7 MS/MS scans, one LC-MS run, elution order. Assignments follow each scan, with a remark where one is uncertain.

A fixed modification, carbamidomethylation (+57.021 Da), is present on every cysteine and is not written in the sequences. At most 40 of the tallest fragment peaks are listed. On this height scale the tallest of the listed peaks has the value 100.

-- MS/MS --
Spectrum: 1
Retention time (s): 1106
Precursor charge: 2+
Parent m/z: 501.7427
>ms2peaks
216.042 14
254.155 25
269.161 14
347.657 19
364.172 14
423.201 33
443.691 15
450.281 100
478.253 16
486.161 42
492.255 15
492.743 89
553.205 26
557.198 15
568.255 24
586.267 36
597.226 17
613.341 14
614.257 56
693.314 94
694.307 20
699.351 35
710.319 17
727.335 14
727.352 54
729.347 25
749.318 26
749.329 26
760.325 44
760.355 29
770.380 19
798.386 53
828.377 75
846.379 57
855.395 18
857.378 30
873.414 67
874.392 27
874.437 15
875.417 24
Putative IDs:
- RPPVY(+79.97)YK (prob. 0.50)
- RPPVYY(+79.97)K (prob. 0.45)
The peaks do not settle the modification site.
Fragment assignments for the first candidate: immonium Y(ph) = 216.04, b4 = 450.28, precursor-H2O++ = 492.74, y3 = 553.21, b5 = 693.31, y5 = 749.33, y6 = 846.38

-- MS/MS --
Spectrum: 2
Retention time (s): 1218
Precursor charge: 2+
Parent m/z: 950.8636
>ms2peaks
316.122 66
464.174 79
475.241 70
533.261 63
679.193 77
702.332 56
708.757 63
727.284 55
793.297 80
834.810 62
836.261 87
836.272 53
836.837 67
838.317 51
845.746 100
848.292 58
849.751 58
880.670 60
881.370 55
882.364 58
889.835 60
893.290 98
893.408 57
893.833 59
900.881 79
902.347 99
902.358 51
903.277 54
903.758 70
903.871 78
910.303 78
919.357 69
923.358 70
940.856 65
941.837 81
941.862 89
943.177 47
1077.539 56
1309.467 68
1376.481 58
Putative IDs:
- GGGGSGGYY(+79.97)GQGGM(+15.99)SGGGWR (prob. 0.70)
- GGGGSGGY(+79.97)YGQGGM(+15.99)SGGGWR (prob. 0.15)
The peaks do not settle the modification site.
Fragment assignments for the first candidate: b5 = 316.12, y4 = 475.24, y7-CH4SO = 702.33, y15++ = 793.30, b9 = 836.26, b10 = 893.29, y18++ = 893.83

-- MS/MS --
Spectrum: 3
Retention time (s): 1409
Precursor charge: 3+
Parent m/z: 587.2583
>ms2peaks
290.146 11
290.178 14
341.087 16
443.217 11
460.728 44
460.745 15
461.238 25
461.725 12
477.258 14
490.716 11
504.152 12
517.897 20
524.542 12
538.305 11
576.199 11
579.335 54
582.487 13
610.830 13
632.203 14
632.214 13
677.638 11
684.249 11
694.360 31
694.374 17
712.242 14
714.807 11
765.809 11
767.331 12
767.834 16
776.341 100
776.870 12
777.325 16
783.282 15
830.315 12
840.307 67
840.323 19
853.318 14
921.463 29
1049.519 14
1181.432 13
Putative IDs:
- AHPY(+79.97)YAGPEDGPHLR (prob. 0.50)
- AHPYY(+79.97)AGPEDGPHLR (prob. 0.35)
The peaks do not settle the modification site.
Fragment assignments for the first candidate: internal-PY(+79.97) = 341.09, y8++ = 460.73, internal-PY(+79.97)Y = 504.15, y5 = 579.34, internal-PY(+79.97)YAG = 632.21, a5 = 684.25, y6 = 694.36, b5 = 712.24, y13-H2O++ = 767.33, y13-NH3++ = 767.83, y13++ = 776.34, b6 = 783.28, b7 = 840.31, b10 = 1181.43

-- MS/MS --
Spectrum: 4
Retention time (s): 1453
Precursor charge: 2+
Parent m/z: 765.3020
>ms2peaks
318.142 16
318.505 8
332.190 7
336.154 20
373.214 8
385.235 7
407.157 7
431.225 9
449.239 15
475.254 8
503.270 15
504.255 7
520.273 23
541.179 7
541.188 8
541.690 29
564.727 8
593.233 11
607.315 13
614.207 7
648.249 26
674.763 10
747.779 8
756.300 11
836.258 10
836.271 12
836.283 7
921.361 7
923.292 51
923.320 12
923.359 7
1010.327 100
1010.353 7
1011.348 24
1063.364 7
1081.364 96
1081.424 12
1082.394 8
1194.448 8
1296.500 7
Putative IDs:
- FSTIASSY(+79.97)EECR (prob. 0.99)
Fragment assignments: b3-H2O = 318.14, b3 = 336.15, b4-H2O = 431.23, b4 = 449.24, b5 = 520.27, y8++ = 541.19, y4 = 593.23, b6 = 607.32, y10++ = 648.25, precursor-H2O++ = 756.30, y5 = 836.27, y6 = 923.29, y7 = 1010.33, y8-H2O = 1063.36, y8 = 1081.36, y9 = 1194.45

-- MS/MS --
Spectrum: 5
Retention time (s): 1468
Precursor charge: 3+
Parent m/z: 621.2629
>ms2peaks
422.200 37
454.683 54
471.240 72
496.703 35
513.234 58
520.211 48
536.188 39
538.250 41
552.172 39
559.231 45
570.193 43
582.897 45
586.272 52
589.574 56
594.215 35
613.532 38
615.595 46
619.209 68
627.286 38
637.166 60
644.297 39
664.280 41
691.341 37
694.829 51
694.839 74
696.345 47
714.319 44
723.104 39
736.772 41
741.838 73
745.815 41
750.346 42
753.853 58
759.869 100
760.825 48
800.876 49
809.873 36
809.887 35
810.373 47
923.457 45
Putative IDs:
- Y(+79.97)TEFYHVPTHSDASK (prob. 0.45)
- YTEFYHVPT(+79.97)HSDASK (prob. 0.30)
The peaks do not settle the modification site.
Fragment assignments for the first candidate: y9++ = 471.24, y6 = 644.30, y12++ = 694.83, y13-H2O++ = 750.35, y14-H2O++ = 800.88, y14++ = 809.87, y14++ M+1 = 810.37, y9-H2O = 923.46

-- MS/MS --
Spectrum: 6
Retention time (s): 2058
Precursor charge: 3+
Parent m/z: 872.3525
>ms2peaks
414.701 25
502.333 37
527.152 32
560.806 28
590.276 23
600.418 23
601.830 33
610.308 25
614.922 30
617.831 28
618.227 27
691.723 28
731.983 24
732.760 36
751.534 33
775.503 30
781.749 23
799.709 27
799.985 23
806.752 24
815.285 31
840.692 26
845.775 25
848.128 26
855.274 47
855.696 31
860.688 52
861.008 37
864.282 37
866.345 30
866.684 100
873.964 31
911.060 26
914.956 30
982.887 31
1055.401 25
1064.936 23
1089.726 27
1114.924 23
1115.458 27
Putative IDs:
- EETEENSHCDANT(+79.97)EMQQILTR (prob. 0.35)
- EETEENS(+79.97)HCDANTEMQQILTR (prob. 0.20)
The peaks do not settle the modification site.
Fragment assignments for the first candidate: y4 = 502.33, b5 = 618.23, b14-NH3++ = 855.27, precursor-H2O+++ = 866.35, precursor-NH3+++ = 866.68, y17-NH3++ = 1055.40

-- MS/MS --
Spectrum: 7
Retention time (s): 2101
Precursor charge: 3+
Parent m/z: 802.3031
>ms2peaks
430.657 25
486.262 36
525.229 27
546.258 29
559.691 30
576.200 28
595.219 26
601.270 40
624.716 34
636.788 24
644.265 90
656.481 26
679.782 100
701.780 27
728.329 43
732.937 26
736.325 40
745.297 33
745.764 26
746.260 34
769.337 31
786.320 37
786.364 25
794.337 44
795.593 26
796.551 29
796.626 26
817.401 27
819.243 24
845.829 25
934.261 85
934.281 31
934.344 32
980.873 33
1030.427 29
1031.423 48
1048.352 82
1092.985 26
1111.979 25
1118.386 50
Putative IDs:
- GRAEGEWEDQEALDY(+79.97)FS(+79.97)DK (prob. 0.90)
Fragment assignments: y8++ = 559.69, y4 = 576.20, b11++ = 644.27, b12++ = 679.78, b13++ = 736.33, y11++ = 745.76, y11++ M+1 = 746.26, b7-NH3 = 769.34, b7 = 786.36, precursor-NH3+++ = 796.63, y5 = 819.24, y6 = 934.26, b9 = 1030.43, y8 = 1118.39

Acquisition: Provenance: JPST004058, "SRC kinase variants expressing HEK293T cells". This one is from Homo sapiens. The sample: strain: HEK293T; material: cell lysate; extract: TiO2 phosphopeptide enrichment. Protease: trypsin.